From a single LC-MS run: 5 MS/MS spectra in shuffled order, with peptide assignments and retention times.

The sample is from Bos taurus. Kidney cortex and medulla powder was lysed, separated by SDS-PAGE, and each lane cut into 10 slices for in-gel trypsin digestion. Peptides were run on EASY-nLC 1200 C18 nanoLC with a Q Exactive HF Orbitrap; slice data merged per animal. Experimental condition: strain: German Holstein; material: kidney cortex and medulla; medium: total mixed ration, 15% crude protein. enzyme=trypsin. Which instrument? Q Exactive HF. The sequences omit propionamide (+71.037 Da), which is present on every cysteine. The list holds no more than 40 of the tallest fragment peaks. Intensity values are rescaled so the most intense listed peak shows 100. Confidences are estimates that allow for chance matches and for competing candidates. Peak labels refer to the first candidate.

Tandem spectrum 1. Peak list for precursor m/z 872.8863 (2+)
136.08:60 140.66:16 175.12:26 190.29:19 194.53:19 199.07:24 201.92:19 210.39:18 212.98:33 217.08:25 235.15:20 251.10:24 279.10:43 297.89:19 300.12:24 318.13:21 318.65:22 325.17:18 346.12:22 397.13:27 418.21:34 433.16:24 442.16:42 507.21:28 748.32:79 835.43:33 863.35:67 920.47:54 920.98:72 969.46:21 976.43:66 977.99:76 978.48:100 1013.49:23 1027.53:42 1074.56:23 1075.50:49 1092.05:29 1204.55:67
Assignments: 175.12 is y1 +R | 748.32 is y7 | 863.35 is y8 +D | 976.43 is y9 +I | 1075.50 is y10 +V | 1204.55 is y11 +E | 279.10 is b2 +YD | 442.16 is b3 +Y | 251.10 is a2 | 507.21 is internal DYVE | 136.08 is immonium Y
Possible sequences:
1. YDYVEVIDGENESGR: very strong, 99%
tR = 57.4 min

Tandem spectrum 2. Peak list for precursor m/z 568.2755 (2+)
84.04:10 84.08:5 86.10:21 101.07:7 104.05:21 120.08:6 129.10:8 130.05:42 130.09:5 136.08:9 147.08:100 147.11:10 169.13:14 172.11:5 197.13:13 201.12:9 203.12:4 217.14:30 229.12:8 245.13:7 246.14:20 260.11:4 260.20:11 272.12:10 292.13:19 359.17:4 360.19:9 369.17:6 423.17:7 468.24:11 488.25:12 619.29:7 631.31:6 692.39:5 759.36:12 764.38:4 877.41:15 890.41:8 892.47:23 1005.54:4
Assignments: 147.08 is y1 +Q | 246.14 is y2 +V | 272.12 is b3 +VGD | 369.17 is b4 +P | 468.24 is b5 +V | 631.31 is b6 +Y | 759.36 is b7 +Q | 890.41 is b8 +M | 130.05 is y1-NH3 | 229.12 is y2-NH3 | 359.17 is y3-H2O | 129.10 is a2 | 169.13 is internal PV-CO | 197.13 is internal PV | 260.11 is internal QM | 292.13 is internal YQ | 360.19 is internal PVY | 423.17 is internal YQM | 488.25 is internal PVYQ | 619.29 is internal PVYQM | 84.04 is immonium Q-NH3 | 101.07 is immonium Q | 104.05 is immonium M | 136.08 is immonium Y
Possible sequences:
1. VGDPVYQMVQ: very strong, 99%
tR = 55.7 min

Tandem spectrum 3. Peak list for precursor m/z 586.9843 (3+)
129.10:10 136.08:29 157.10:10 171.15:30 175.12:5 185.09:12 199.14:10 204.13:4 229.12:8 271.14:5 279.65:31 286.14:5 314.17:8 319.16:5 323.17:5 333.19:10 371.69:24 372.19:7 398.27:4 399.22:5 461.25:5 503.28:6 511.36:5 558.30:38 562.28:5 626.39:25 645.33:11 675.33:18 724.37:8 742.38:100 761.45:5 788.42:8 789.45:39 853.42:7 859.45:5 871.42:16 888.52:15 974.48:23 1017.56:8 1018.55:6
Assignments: 175.12 is y1 +R | 333.19 is y3 +GT | 461.25 is y4 +Q | 558.30 is y5 +P | 279.65 is y5^2 | 645.33 is y6 +S | 323.17 is y6^2 | 742.38 is y7 +P | 371.69 is y7^2 | 871.42 is y8 +E | 398.27 is b4 | 511.36 is b5 +L | 626.39 is b6 +D | 789.45 is b7 +Y | 888.52 is b8 +V | 1017.56 is b9 +E | 271.14 is y5-NH3^2 | 724.37 is y7-H2O | 853.42 is y8-H2O | 761.45 is a7 | 157.10 is internal PS-CO | 185.09 is internal PS | 229.12 is internal LD | 399.22 is internal AVLD | 136.08 is immonium Y
Possible sequences:
1. KVAVLDYVEPSPQGTR: very strong, 99%
tR = 48.9 min

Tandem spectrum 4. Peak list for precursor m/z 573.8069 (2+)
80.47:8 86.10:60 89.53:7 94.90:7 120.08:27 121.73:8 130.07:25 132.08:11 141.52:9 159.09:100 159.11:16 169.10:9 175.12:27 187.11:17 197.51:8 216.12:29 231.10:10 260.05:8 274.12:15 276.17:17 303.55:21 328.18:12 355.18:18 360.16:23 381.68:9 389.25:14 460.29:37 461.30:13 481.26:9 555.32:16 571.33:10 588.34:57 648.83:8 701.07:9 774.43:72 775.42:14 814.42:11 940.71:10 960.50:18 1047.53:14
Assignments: 175.12 is y1 +R | 276.17 is y2 +T | 389.25 is y3 +L | 460.29 is y4 +A | 588.34 is y5 +Q | 774.43 is y6 +W | 960.50 is y7 +W | 1047.53 is y8 +S | 187.11 is b2 +VS | 169.10 is b2-H2O | 355.18 is b3-H2O | 159.11 is a2 | 274.12 is internal SW | 86.10 is immonium L/I | 159.09 is immonium W
Possible sequences:
1. VSWWQALTR: very strong, 99%
tR = 68.2 min

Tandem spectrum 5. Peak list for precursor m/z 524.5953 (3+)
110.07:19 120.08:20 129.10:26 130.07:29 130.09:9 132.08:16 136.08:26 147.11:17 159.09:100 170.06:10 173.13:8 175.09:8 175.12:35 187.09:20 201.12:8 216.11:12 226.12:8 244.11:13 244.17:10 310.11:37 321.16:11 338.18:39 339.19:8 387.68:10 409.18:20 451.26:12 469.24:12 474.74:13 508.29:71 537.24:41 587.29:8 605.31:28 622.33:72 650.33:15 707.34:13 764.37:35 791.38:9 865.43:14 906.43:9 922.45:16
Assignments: 175.12 is y1 +R | 338.18 is y2 +Y | 451.26 is y3 +I | 508.29 is y4 +G | 622.33 is y5 +N | 865.43 is y7 +GW | 922.45 is y8 +G | 310.11 is b3 +DGH | 409.18 is b4 +V | 537.24 is b5 +Q | 650.33 is b6 +L | 707.34 is b7 +G | 764.37 is b8 +G | 321.16 is y2-NH3 | 605.31 is y5-NH3 | 791.38 is y6-NH3 | 216.11 is internal GW-CO | 244.11 is internal GW | 110.07 is immonium H | 136.08 is immonium Y | 159.09 is immonium W
Possible sequences:
1. DGHVQLGGWNGIYR: very strong, 99%
tR = 51.8 min